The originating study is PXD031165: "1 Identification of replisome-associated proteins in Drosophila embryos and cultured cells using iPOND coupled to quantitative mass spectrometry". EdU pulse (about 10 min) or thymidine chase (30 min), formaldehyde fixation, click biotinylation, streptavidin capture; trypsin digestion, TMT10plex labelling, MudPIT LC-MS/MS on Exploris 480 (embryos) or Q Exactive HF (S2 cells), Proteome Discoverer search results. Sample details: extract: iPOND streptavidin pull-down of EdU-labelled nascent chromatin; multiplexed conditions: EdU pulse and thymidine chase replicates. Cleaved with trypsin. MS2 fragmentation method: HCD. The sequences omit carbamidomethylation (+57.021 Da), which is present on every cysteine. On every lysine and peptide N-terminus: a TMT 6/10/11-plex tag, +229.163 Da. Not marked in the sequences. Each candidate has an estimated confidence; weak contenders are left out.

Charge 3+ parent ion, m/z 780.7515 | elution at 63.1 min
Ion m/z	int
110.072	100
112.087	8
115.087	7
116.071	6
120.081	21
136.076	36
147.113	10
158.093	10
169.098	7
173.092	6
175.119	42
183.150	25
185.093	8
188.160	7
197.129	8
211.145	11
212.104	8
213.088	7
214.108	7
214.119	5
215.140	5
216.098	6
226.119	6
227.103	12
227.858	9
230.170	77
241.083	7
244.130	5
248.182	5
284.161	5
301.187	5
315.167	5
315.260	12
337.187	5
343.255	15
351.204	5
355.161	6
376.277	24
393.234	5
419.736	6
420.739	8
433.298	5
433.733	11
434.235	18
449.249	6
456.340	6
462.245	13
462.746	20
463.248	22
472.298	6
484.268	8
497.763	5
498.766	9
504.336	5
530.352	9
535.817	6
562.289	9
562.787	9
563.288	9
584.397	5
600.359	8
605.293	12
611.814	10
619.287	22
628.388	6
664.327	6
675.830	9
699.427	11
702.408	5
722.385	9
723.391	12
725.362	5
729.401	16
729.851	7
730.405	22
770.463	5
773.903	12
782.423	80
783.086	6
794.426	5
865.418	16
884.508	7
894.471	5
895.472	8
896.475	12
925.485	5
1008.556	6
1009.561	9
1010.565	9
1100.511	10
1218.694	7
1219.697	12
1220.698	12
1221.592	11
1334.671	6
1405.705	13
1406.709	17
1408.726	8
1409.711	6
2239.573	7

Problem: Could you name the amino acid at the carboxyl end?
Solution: R (arginine).

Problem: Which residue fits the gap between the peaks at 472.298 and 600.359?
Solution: The peaks are 128.061 apart, matching glutamine (Q) with residue mass 128.059.

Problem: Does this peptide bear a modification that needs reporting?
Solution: No modifications to list.

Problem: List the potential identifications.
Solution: LEQEHGAEPIITAPSVTYR
Confidence in the match: secure, 99%

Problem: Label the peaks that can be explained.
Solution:
m/z 110.072: H immonium
m/z 112.087: R-17 immonium
m/z 136.076: Y immonium
m/z 158.093: y1-17
m/z 175.119: y1
m/z 230.170: tag ion
m/z 284.161: int. PSV
m/z 315.260: a1
m/z 343.255: b1
m/z 355.161: int. GAEP
m/z 433.733: b5^2
m/z 462.245: b6^2
m/z 472.298: b2
m/z 497.763: b7^2
m/z 562.289: b8^2
m/z 562.787: b8^2 iso1
m/z 563.288: b8^2 iso2
m/z 600.359: b3
m/z 722.385: y6
m/z 729.401: b4
m/z 894.471: y8

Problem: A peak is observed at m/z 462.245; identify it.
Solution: The identity of the m/z 462.245 peak is b6^2: the first 6 residues (LEQEHG), charge 2+.